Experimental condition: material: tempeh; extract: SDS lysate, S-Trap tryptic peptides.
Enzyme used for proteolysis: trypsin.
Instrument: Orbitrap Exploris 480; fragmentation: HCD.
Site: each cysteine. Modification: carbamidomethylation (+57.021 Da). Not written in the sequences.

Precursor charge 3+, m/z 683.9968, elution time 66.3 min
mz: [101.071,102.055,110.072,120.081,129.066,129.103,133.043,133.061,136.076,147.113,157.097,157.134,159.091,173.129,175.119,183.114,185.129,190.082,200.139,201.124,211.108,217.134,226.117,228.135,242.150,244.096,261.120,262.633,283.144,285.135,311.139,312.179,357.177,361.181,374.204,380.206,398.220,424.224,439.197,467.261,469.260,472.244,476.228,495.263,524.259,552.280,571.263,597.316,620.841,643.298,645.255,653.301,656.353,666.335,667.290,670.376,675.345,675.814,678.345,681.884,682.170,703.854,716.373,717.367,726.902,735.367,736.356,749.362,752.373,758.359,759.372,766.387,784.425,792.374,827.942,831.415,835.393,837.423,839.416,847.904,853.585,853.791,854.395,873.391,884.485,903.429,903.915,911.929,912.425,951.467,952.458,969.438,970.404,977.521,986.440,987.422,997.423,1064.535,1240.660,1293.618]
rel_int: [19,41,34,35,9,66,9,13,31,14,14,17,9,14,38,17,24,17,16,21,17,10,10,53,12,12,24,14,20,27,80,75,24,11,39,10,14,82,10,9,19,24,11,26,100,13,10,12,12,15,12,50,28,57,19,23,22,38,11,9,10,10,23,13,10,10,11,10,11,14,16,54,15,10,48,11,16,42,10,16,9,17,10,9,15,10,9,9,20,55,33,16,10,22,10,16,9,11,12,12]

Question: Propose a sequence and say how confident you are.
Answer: LNECQLNNLNALEPDHR
P(correct): 0.99

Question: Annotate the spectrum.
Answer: y4 (524.26); y2 (312.18); y8 (951.47); y6 (766.39); b2 (228.14); y5 (653.30); y7 (837.42); Imm-E (102.06); y1 (175.12); Imm-H (110.07); b3 (357.18); Imm-Q (101.07); b2-NH3 (211.11); a2 (200.14); y4^2 (262.63); b6 (758.36); b8 (986.44); y6-NH3 (749.36); Imm-C(cam) (133.04); y15^2 (911.93)

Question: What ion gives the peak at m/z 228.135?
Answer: At m/z 228.135: b2, corresponding to the first 2 residues (LN), charge 1+.

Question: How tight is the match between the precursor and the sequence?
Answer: Calculated m/z 683.9972 implies an error of -0.6 ppm.

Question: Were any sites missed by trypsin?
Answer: Missed cleavages: none.